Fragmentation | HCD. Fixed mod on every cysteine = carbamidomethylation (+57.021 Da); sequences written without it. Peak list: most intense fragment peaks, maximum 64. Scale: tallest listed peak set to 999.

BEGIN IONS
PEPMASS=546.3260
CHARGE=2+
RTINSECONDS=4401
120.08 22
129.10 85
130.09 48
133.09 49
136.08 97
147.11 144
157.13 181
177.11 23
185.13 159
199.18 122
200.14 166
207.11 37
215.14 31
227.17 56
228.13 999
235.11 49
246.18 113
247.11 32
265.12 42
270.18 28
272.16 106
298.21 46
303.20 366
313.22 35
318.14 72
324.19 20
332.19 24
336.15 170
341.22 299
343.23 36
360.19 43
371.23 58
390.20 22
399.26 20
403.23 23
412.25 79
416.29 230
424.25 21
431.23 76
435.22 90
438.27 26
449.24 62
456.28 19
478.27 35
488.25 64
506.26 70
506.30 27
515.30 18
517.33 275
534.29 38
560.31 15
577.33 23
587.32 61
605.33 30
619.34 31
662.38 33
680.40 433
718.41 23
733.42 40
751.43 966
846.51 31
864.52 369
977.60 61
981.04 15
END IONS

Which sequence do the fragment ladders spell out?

Converting the precursor at m/z 546.3260 (2+) to neutral mass gives 1090.637 Da.

y series from the C-terminal end, starting value H2O + H+ (19.018):
y1 147.11: +128.09 = K
y2 246.18: +99.07 = V
y3 303.20: +57.02 = G
y4 416.29: +113.09 = L/I
y5 517.33: +101.04 = T
y6 680.40: +163.07 = Y
y7 751.43: +71.03 = A
y8 864.52: +113.09 = L/I
y9 977.60: +113.08 = L/I
Beyond the last y ion, up to the whole peptide (MH+): 114.04 = tentatively N, or G + G

b ions read from the N-terminal end; the starting point is a proton (1.007):
b2 228.13: +227.12 = a gap that could be A + R, or L/I + N, or Q + V
b3 341.22: +113.09 = L/I
b4 412.25: +71.03 = A

Together the steps give (114.04 Da)LLAYTLGVK, with each open stretch written as its mass. Mass does not tell L from I, so L stands for either.

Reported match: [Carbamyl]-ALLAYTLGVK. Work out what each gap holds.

[Carbamyl]-A weighs 114.043, for the gap of 114.04.
Calculated mass 1090.639 Da; observed 1090.637 Da.

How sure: very high, 99%
Assigned peaks: y1-H2O = 129.10 | y1-NH3 = 130.09 | immonium Y = 136.08 | y1 = 147.11 | internal LA-CO = 157.13 | internal LA = 185.13 | internal LL-CO = 199.18 | a2 = 200.14 | internal AY-CO = 207.11 | internal TL = 215.14 | internal LL = 227.17 | b2 = 228.13 | internal AY = 235.11 | y2 = 246.18 | internal YT-H2O = 247.11 | internal YT = 265.12 | internal LGV = 270.18 | internal TLG = 272.16 | internal LLA = 298.21 | y3 = 303.20 | a3 = 313.22 | internal AYT-H2O = 318.14 | internal AYT = 336.15 | b3 = 341.22 | internal TLGV = 371.23 | y4-NH3 = 399.26 | b4 = 412.25 | y4 = 416.29 | internal YTLG = 435.22 | internal LAYT = 449.24 | y5 = 517.33 | y6-H2O = 662.38 | y6 = 680.40 | y7-H2O = 733.42 | y7 = 751.43 | y8-H2O = 846.51 | y8 = 864.52 | y9 = 977.60